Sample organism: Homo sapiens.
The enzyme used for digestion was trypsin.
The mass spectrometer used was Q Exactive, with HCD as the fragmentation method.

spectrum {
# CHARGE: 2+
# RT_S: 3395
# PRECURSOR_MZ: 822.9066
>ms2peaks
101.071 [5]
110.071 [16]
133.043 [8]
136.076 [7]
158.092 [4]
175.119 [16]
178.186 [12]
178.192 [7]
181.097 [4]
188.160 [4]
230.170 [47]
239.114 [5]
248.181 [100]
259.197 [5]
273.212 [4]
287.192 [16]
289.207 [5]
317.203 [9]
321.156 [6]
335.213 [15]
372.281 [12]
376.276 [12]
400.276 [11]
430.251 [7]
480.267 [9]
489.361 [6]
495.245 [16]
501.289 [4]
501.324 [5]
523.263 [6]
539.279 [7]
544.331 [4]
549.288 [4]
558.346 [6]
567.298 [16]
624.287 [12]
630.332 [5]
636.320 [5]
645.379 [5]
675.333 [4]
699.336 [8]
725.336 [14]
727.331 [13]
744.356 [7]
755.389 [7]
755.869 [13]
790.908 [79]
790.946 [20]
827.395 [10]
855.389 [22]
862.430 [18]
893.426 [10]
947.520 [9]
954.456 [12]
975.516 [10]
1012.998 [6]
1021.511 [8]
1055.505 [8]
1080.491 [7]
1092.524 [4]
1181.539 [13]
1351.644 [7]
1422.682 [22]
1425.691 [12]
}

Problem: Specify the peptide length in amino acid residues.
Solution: The peptide is 13 residues long.

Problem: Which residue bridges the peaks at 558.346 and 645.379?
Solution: Taking the difference yields 87.033, in agreement with serine (S), residue mass 87.032.

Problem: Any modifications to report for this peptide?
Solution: Modified: yes (a TMT 6/10/11-plex tag on the N-terminus, carbamidomethylation on C6 and oxidation on M9).

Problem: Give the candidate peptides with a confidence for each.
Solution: [+229.1629]-GITGSC[+57.0215]GLM[+15.9949]ANYR (confident, 99%)

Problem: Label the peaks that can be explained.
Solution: y1 +R 175.119, y4 +ANY 523.263, b1 +[+229.1629]-G 287.192, b2 +I 400.276, b3 +T 501.324, b4 +G 558.346, b5 +S 645.379, b7 +C[+57.0215]G 862.430, b8 +L 975.516, y1-NH3 158.092, y2-NH3 321.156, y10-CH4SO 1080.491, y11-CH4SO 1181.539, a1 259.197, a2 372.281, a8 947.520, precursor-CH4SO^2 790.908, Imm-C(cam) 133.043, Imm-Y 136.076, whole tag 230.170